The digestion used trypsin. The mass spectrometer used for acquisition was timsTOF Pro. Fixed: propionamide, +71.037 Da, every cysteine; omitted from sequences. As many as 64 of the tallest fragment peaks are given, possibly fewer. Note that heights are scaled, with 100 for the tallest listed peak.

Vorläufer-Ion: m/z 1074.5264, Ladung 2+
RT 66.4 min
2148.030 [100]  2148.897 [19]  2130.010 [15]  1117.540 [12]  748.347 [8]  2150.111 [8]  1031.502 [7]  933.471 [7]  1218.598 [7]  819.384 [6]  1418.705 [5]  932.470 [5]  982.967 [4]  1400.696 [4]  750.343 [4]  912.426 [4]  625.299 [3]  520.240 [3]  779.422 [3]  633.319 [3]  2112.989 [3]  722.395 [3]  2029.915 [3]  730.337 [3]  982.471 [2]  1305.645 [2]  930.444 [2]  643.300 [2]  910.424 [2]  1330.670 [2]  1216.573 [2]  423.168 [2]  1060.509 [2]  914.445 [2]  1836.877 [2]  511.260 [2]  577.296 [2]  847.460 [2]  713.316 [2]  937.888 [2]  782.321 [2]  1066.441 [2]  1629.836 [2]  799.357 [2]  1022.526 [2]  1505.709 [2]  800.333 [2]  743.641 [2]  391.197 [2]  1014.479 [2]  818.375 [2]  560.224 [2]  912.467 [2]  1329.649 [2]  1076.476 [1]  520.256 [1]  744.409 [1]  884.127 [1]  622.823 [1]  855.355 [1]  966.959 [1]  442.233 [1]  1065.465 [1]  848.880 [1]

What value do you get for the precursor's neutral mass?
From (m/z − 1.00728) × 2 we get 2147.038 Da.

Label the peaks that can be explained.
  391.20 y3 +SER
  520.24 y4 +E
  633.32 y5 +L
  748.35 y6 +D
  819.38 y7 +A
  932.47 y8 +L
  1060.51 y9 +Q
  1117.54 y10 +G
  1218.60 y11 +T
  1418.71 y13 +SL
  982.47 y18^2
  442.23 b4
  643.30 b6 +SN
  730.34 b7 +S
  930.44 b9 +SL
  1031.50 b10 +T
  1216.57 b12 +GQ
  1329.65 b13 +L
  1400.70 b14 +A
  914.45 y8-18
  511.26 b5-18
  625.30 b6-18
  713.32 b7-17
  799.36 b8-18
  800.33 b8-17
  912.43 b9-18
  1014.48 b10-17
  2148.03 p
  982.97 y18^2 13C

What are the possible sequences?
ALQESNSSLTGQLADLESER [near certain]

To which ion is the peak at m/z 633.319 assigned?
m/z 633.319: y5, the last 5 residues (LESER), charge 1+.

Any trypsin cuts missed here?
None were missed.

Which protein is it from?
Coiled-coil domain-containing protein 136 (CCDC136, Q96JN2), residues 242 to 261.